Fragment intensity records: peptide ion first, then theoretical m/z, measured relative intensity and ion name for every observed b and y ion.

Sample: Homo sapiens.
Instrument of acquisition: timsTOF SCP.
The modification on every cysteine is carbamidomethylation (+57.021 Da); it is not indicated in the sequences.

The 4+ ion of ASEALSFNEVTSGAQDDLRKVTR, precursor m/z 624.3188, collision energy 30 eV
- 288.119 = 32 b3+
- 359.156 = 8 b4+
- 386.761 = 39 y6++
- 444.275 = 55 y7++
- 472.240 = 25 b5+
- 501.788 = 23 y8++
- 503.330 = 23 y4+
- 559.272 = 16 b6+
- 565.817 = 42 y9++
- 601.336 = 17 y10++
- 629.847 = 49 y11++
- 673.363 = 42 y12++
- 723.887 = 100 y13++
- 772.515 = 8 y6+
- 773.421 = 53 y14++
- 820.384 = 14 b8+
- 837.942 = 25 y15++
- 949.426 = 13 b9+
- 968.498 = 23 y17++
- 1002.569 = 17 y8+
- 1068.556 = 23 y19++

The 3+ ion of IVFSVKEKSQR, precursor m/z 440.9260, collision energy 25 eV
- 303.178 = 70 y2+
- 390.210 = 40 y3+
- 437.759 = 62 y7++
- 481.275 = 100 y8++
- 518.305 = 30 y4+
- 546.329 = 52 b5+
- 554.809 = 62 y9++
- 604.343 = 40 y10++
- 647.347 = 48 y5+
- 775.442 = 8 y6+
- 961.543 = 28 y8+

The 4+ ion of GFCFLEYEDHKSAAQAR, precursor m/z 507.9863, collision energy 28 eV
- 365.128 = 50 b3+
- 374.215 = 45 y3+
- 434.741 = 81 y8++
- 445.252 = 35 y4+
- 492.254 = 56 y9++
- 512.196 = 32 b4+
- 516.289 = 19 y5+
- 556.776 = 100 y10++
- 603.321 = 87 y6+
- 638.307 = 65 y11++
- 702.829 = 82 y12++
- 731.416 = 72 y7+
- 759.371 = 58 y13++
- 868.475 = 41 y8+

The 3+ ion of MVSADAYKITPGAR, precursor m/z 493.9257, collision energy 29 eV
- 400.230 = 100 y4+
- 501.278 = 20 y5+
- 581.814 = 37 y11++
- 614.362 = 25 y6+
- 625.330 = 53 y12++
- 742.457 = 46 y7+
- 905.520 = 5 y8+
- 976.557 = 44 y9+
- 1091.584 = 33 y10+

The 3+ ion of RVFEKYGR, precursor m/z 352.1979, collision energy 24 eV
- 256.177 = 45 b2+
- 395.204 = 100 y3+
- 400.208 = 72 y6++
- 403.245 = 48 b3+
- 523.299 = 26 y4+
- 532.288 = 29 b4+
- 799.410 = 49 y6+

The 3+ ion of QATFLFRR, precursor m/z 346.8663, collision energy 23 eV
- 296.190 = 98 y4++
- 331.220 = 71 y2+
- 369.724 = 100 y5++
- 420.248 = 34 y6++
- 455.767 = 73 y7++
- 478.288 = 88 y3+
- 591.373 = 40 y4+
- 738.441 = 22 y5+

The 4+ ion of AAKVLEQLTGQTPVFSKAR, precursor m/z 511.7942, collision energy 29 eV
- 246.156 = 62 y2+
- 271.176 = 61 b3+
- 304.679 = 64 y5++
- 354.214 = 17 y6++
- 370.245 = 74 b4+
- 374.251 = 77 y3+
- 402.740 = 92 y7++
- 453.264 = 56 y8++
- 461.283 = 50 y4+
- 483.329 = 47 b5+
- 517.293 = 44 y9++
- 545.804 = 79 y10++
- 608.352 = 29 y5+
- 612.372 = 50 b6+
- 652.870 = 63 y12++
- 707.420 = 31 y6+
- 740.430 = 29 b7+
- 804.473 = 100 y7+
- 905.520 = 39 y8+
- 1011.583 = 44 b10+
- 1033.579 = 29 y9+

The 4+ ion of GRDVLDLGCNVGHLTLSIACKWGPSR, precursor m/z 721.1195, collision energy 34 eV
- 359.204 = 100 y3+
- 416.225 = 73 y4+
- 428.225 = 55 b4+
- 481.237 = 38 y8++
- 581.295 = 73 y10++
- 602.305 = 65 y5+
- 656.336 = 73 b6+
- 688.361 = 54 y12++
- 697.336 = 32 b13++
- 730.399 = 40 y6+
- 769.420 = 17 b7+
- 804.402 = 40 b15++
- 826.442 = 32 b8+
- 841.943 = 28 y15++
- 860.944 = 57 b16++
- 890.430 = 39 y7+
- 904.460 = 32 b17++
- 961.002 = 48 b18++
- 961.467 = 50 y8+
- 986.472 = 46 b9+
- 996.520 = 53 b19++
- 1074.551 = 52 y9+
- 1076.536 = 47 b20++

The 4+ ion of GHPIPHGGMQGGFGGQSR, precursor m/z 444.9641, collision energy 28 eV
- 262.151 = 11 y2+
- 292.140 = 42 b3+
- 348.682 = 23 b7++
- 377.193 = 40 b8++
- 390.210 = 30 y3+
- 405.224 = 27 b4+
- 442.713 = 35 b9++
- 447.231 = 31 y4+
- 502.277 = 15 b5+
- 504.252 = 100 y5+
- 569.757 = 11 y12++
- 637.298 = 31 b13++
- 638.286 = 8 y13++
- 651.321 = 40 y6+
- 694.320 = 26 b15++
- 708.342 = 9 y7+
- 743.354 = 29 y15++
- 753.379 = 17 b8+
- 765.364 = 13 y8+